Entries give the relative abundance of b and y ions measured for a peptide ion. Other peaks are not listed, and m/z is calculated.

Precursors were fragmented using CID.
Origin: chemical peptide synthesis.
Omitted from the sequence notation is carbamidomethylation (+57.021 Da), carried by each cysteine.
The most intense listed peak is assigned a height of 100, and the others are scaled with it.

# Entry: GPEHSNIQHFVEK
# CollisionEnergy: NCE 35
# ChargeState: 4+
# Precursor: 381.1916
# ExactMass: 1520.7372
> 147.113 4 = y1
> 155.081 5 = b2
> 188.116 1 = y3++
> 211.095 2 = b4++
> 220.455 1 = y5+++
> 254.611 1 = b5++
> 261.650 5 = y4++
> 263.141 1 = y6+++
> 276.155 2 = y2
> 284.124 1 = b3
> 300.836 2 = y7+++
> 311.633 1 = b6++
> 330.179 3 = y5++
> 334.158 7 = b9+++
> 375.224 3 = y3
> 394.208 2 = y6++
> 413.547 7 = y10+++
> 416.204 1 = b11+++
> 421.183 2 = b4
> 432.204 1 = b8++
> 450.751 100 = y7++
> 456.562 20 = y11+++
> 459.218 6 = b12+++
> 500.733 8 = b9++
> 507.772 6 = y8++
> 508.215 6 = b5
> 522.292 9 = y4
> 551.288 11 = y9++
> 574.268 4 = b10++
> 619.817 1 = y10++
> 622.258 1 = b6
> 623.802 4 = b11++
> 659.351 3 = y5
> 684.339 1 = y11++
> 688.323 1 = b12++
> 735.342 1 = b7
> 787.410 1 = y6
> 863.401 1 = b8
> 900.494 1 = y7
> 1101.569 1 = y9

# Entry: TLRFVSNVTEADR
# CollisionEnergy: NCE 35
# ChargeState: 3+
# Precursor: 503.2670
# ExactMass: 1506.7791
> 175.119 2 = y1
> 181.095 1 = y3++
> 186.124 1 = b3++
> 215.139 1 = b2
> 245.616 1 = y4++
> 290.146 3 = y2
> 296.140 17 = y5++
> 309.192 2 = b5++
> 345.674 3 = y6++
> 352.708 1 = b6++
> 361.183 24 = y3
> 371.240 2 = b3
> 402.696 3 = y7++
> 409.730 11 = b7++
> 446.212 8 = y8++
> 459.264 64 = b8++
> 490.226 41 = y4
> 495.746 4 = y9++
> 509.788 2 = b9++
> 518.309 1 = b4
> 569.280 1 = y10++
> 574.309 8 = b10++
> 591.273 100 = y5
> 609.828 3 = b11++
> 617.377 6 = b5
> 647.331 8 = y11++
> 667.341 2 = b12++
> 690.342 7 = y6
> 703.873 2 = y12++
> 704.409 5 = b6
> 804.385 2 = y7
> 818.452 13 = b7
> 891.417 1 = y8
> 917.520 11 = b8
> 1018.568 1 = b9
> 1147.611 1 = b10

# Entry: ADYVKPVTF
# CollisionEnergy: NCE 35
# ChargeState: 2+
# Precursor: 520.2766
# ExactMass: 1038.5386
> 166.086 33 = y1
> 187.071 9 = b2
> 267.134 30 = y2
> 289.153 1 = b5++
> 296.179 1 = y5++
> 345.713 1 = y6++
> 350.135 31 = b3
> 366.202 1 = y3
> 387.213 1 = b7++
> 427.245 70 = y7++
> 437.737 20 = b8++
> 449.203 48 = b4
> 463.255 27 = y4
> 484.758 3 = y8++
> 577.298 9 = b5
> 591.350 100 = y5
> 674.351 1 = b6
> 690.419 47 = y6
> 773.419 34 = b7
> 853.482 34 = y7
> 874.467 73 = b8
> 968.509 1 = y8

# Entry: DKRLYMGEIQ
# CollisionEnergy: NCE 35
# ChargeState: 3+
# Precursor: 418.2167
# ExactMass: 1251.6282
> 147.076 65 = y1
> 244.129 2 = b2
> 257.161 1 = b4++
> 260.160 14 = y2
> 338.692 2 = b5++
> 400.230 26 = b3
> 404.213 19 = b6++
> 432.723 2 = b7++
> 446.225 2 = y4
> 497.245 100 = b8++
> 505.260 3 = y8++
> 513.314 64 = b4
> 569.308 1 = y9++
> 577.265 1 = y5
> 676.378 1 = b5
> 740.328 1 = y6
> 807.418 1 = b6
> 864.440 1 = b7
> 993.482 1 = b8
> 1009.514 1 = y8

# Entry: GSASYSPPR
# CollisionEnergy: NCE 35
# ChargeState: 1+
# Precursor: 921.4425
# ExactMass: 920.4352
> 272.172 2 = y2
> 303.130 6 = b4
> 369.224 100 = y3
> 456.257 40 = y4
> 466.193 1 = b5
> 553.225 6 = b6
> 619.320 39 = y5
> 650.278 10 = b7
> 706.352 40 = y6
> 747.331 5 = b8
> 777.389 38 = y7
> 864.421 9 = y8

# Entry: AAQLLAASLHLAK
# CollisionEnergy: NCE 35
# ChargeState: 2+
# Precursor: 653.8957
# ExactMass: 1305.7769
> 218.150 3 = y2
> 271.140 13 = b3
> 331.234 6 = y3
> 334.708 1 = y6++
> 370.227 1 = y7++
> 384.224 16 = b4
> 405.745 1 = y8++
> 462.287 1 = y9++
> 468.293 21 = y4
> 488.782 1 = b10++
> 497.308 17 = b5
> 518.829 2 = y10++
> 568.345 17 = b6
> 580.843 1 = b12++
> 581.377 12 = y5
> 582.859 10 = y11++
> 618.377 5 = y12++
> 639.382 10 = b7
> 668.409 32 = y6
> 726.414 5 = b8
> 739.446 58 = y7
> 810.483 100 = y8
> 839.499 2 = b9
> 923.567 50 = y9
> 976.557 12 = b10
> 1036.651 19 = y10
> 1089.641 13 = b11
> 1160.679 14 = b12
> 1164.710 1 = y11
> 1235.747 1 = y12

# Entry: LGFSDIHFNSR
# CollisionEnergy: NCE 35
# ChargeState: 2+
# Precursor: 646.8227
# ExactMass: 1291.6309
> 262.151 4 = y2
> 318.181 3 = b3
> 330.664 5 = y5++
> 376.194 17 = y3
> 387.206 13 = y6++
> 405.213 2 = b4
> 444.720 5 = y7++
> 459.229 2 = b8++
> 488.236 34 = y8++
> 516.251 23 = b9++
> 520.240 18 = b5
> 523.262 61 = y4
> 559.767 2 = b10++
> 561.770 65 = y9++
> 590.281 58 = y10++
> 633.324 14 = b6
> 660.321 100 = y5
> 770.383 36 = b7
> 773.405 39 = y6
> 888.432 24 = y7
> 917.452 15 = b8
> 975.464 22 = y8
> 1031.495 5 = b9
> 1118.526 4 = b10
> 1122.533 2 = y9
> 1179.554 2 = y10

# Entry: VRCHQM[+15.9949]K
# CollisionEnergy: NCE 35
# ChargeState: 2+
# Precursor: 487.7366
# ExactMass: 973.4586
> 147.113 21 = y1
> 256.177 13 = b2
> 277.137 8 = b4++
> 280.136 1 = y4++
> 294.148 27 = y2
> 341.166 56 = b5++
> 360.152 24 = y5++
> 414.684 100 = b6++
> 416.207 40 = b3
> 422.207 26 = y3
> 438.202 58 = y6++
> 553.266 39 = b4
> 559.266 16 = y4
> 681.325 52 = b5
> 719.296 18 = y5
> 828.360 49 = b6
> 875.397 5 = y6

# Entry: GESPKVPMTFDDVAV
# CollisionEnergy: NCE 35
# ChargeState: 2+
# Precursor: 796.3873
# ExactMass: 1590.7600
> 274.103 1 = b3
> 288.192 1 = y3
> 348.190 1 = b7++
> 371.156 1 = b4
> 403.219 1 = y4
> 464.234 1 = b9++
> 499.251 3 = b5
> 518.246 1 = y5
> 537.768 1 = b10++
> 595.282 2 = b11++
> 598.320 27 = b6
> 611.313 1 = y11++
> 652.795 18 = b12++
> 659.839 14 = y12++
> 665.314 3 = y6
> 695.372 1 = b7
> 702.329 74 = b13++
> 703.355 11 = y13++
> 737.848 100 = b14++
> 766.362 4 = y7
> 826.413 6 = b8
> 897.402 1 = y8
> 927.460 4 = b9
> 994.455 22 = y9
> 1074.529 5 = b10
> 1093.523 2 = y10
> 1189.556 3 = b11
> 1221.618 1 = y11
> 1304.583 5 = b12
> 1318.671 1 = y12
> 1403.651 5 = b13
> 1405.703 1 = y13
> 1474.688 1 = b14

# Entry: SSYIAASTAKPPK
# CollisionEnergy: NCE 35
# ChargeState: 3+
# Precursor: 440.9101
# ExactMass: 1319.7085
> 147.113 3 = y1
> 171.113 1 = y3++
> 175.071 8 = b2
> 235.160 1 = y4++
> 244.166 1 = y2
> 270.679 1 = y5++
> 321.203 2 = y6++
> 338.135 4 = b3
> 341.218 3 = y3
> 364.719 6 = y7++
> 400.237 7 = y8++
> 435.756 1 = y9++
> 451.219 2 = b4
> 469.313 1 = y4
> 492.298 29 = y10++
> 522.256 1 = b5
> 539.282 1 = b11++
> 540.350 2 = y5
> 573.830 100 = y11++
> 587.809 1 = b12++
> 593.293 1 = b6
> 617.346 6 = y12++
> 641.398 1 = y6
> 680.325 1 = b7
> 728.430 2 = y7
> 781.373 1 = b8
> 799.467 1 = y8
> 852.410 1 = b9
> 870.504 1 = y9
> 980.505 1 = b10

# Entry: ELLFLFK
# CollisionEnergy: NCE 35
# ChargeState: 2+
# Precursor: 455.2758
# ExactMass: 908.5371
> 147.113 3 = y1
> 243.134 2 = b2
> 294.181 48 = y2
> 334.213 12 = y5++
> 356.218 1 = b3
> 390.755 1 = y6++
> 407.265 100 = y3
> 503.286 1 = b4
> 554.334 47 = y4
> 616.370 1 = b5
> 667.418 15 = y5
> 763.439 1 = b6
> 780.502 1 = y6

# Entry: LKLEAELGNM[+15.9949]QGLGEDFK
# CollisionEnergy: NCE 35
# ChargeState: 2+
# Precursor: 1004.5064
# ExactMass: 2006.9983
> 294.181 13 = y2
> 355.270 3 = b3
> 409.208 10 = y3
> 484.313 8 = b4
> 520.740 2 = y9++
> 538.251 9 = y4
> 555.350 9 = b5
> 558.292 1 = b10++
> 595.272 41 = y5
> 606.272 1 = y11++
> 622.321 1 = b11++
> 662.814 2 = y12++
> 684.393 26 = b6
> 707.374 2 = b13++
> 708.356 10 = y6
> 727.335 2 = y13++
> 735.885 2 = b14++
> 762.854 2 = y14++
> 765.378 40 = y7
> 797.477 50 = b7
> 800.406 2 = b15++
> 827.375 1 = y15++
> 854.498 13 = b8
> 857.919 8 = b16++
> 883.917 13 = y16++
> 893.436 10 = y8
> 931.454 11 = b17++
> 947.964 5 = y17++
> 968.541 20 = b9
> 1040.472 14 = y9
> 1115.577 11 = b10
> 1154.515 22 = y10
> 1211.536 100 = y11
> 1243.635 22 = b11
> 1300.657 8 = b12
> 1324.620 49 = y12
> 1413.741 31 = b13
> 1453.663 24 = y13
> 1470.762 4 = b14
> 1524.700 28 = y14
> 1599.805 15 = b15
> 1653.742 14 = y15
> 1714.832 56 = b16
> 1766.827 12 = y16
> 1861.900 2 = b17

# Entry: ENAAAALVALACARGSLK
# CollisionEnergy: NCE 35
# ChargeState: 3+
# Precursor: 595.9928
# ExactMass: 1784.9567
> 244.093 1 = b2
> 260.197 1 = y2
> 280.679 1 = y5++
> 315.130 1 = b3
> 316.198 1 = y6++
> 347.229 1 = y3
> 386.167 1 = b4
> 396.213 2 = y7++
> 404.250 1 = y4
> 431.732 3 = y8++
> 457.204 1 = b5
> 488.274 4 = y9++
> 523.792 9 = y10++
> 528.241 2 = b6
> 560.352 1 = y5
> 573.327 10 = y11++
> 629.869 24 = y12++
> 641.325 1 = b7
> 665.387 100 = y13++
> 700.906 90 = y14++
> 720.375 1 = b15++
> 736.424 39 = y15++
> 740.394 1 = b8
> 771.943 23 = y16++
> 791.419 1 = y7
> 811.431 1 = b9
> 828.964 1 = y17++
> 862.456 1 = y8
> 924.515 1 = b10
> 975.540 1 = y9
> 995.552 1 = b11
> 1046.578 1 = y10
> 1145.646 1 = y11
> 1226.620 1 = b13
> 1258.730 1 = y12

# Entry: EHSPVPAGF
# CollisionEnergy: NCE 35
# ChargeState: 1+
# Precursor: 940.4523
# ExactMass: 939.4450
> 267.109 2 = b2
> 294.145 2 = y3
> 354.141 5 = b3
> 391.198 100 = y4
> 451.194 1 = b4
> 490.266 4 = y5
> 550.262 65 = b5
> 587.319 92 = y6
> 647.315 1 = b6
> 674.351 71 = y7
> 718.352 26 = b7
> 775.373 24 = b8
> 811.410 8 = y8